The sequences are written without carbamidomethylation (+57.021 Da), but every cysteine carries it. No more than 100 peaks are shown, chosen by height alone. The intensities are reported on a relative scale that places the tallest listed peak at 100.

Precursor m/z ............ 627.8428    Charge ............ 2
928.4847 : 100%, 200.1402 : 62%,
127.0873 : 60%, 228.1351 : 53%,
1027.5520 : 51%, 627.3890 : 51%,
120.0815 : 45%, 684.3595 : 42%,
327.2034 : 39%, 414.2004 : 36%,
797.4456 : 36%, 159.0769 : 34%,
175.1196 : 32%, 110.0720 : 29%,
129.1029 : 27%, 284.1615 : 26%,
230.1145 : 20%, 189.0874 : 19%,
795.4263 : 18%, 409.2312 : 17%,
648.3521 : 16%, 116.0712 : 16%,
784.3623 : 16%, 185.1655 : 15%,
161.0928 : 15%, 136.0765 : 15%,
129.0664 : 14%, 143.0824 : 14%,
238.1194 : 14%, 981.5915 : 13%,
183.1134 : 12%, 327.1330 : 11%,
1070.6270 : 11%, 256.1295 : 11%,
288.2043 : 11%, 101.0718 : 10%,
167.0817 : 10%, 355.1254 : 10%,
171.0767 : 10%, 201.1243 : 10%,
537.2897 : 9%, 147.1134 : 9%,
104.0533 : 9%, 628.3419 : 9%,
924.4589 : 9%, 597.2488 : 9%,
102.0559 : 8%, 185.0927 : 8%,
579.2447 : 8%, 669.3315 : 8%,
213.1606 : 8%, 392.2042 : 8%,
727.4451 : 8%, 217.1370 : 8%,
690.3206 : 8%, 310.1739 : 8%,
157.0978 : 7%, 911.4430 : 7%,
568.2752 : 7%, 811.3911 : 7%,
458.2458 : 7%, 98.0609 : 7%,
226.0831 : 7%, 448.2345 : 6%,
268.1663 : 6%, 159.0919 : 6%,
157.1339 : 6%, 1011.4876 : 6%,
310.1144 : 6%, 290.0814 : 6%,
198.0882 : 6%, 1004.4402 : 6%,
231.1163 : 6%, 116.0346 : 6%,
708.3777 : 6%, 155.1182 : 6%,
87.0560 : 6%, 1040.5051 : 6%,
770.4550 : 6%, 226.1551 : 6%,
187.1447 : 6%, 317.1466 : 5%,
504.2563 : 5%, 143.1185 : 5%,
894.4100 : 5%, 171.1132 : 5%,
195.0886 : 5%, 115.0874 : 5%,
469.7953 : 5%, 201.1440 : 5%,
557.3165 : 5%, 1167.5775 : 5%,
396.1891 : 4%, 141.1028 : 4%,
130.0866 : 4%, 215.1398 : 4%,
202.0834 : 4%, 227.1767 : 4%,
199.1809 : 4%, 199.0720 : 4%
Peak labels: y7+ 928.4847 | a2+ 200.1402 | b2+ 228.1351 | y8+ 1027.5520 | immonium F 120.0815 | y5+ 684.3595 | b3+ 327.2034 | y6+ 797.4456 | y1+ 175.1196 | immonium H 110.0720 | y3+ 409.2312 | int LV-CO 185.1655 | immonium Q 101.0718 | y4+ 537.2897 | immonium M 104.0533 | int LV 213.1606 | y3-NH3+ 392.2042 | b3-NH3+ 310.1739 | b4+ 458.2458 | int VM 231.1163 | a1+ 87.0560 | a2+ iso1 201.1440
Putative peptide: NLVMIFQPHR (99%)
Molecular formula: C57H91N17O13S
Mass error: +0.6 ppm
Explained intensity: 42%
Backbone bonds with an ion: 7 of 9
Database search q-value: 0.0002
Source protein: UDP-N-acetylmuramate--L-alanine ligase (murC, A0A7H8U970)
Position in protein: 374-383
Species: Enterobacter cloacae
Observed mass: 1253.671 Da

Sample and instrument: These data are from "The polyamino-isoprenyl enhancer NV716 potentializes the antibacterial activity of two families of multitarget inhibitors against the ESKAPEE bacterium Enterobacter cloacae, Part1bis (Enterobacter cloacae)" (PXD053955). Taxon: Enterobacter cloacae. Cells treated overnight with probe plus NV716 were bead-lysed, clicked to desthiobiotin-PEG3-azide and enriched on streptavidin. Proteins ran briefly into a NuPAGE gel and were trypsin digested. LC-MS/MS ran on a Q Exactive Plus with HCD, label-free quantification. Experimental condition: strain: ATCC 23355; material: cell lysate; extract: streptavidin enrichment of click-labelled proteins. Digest: trypsin. Mass spectrometer used: Q Exactive Plus. Multiply charged fragments may be listed at their singly charged m/z, since the data were charge-deconvoluted.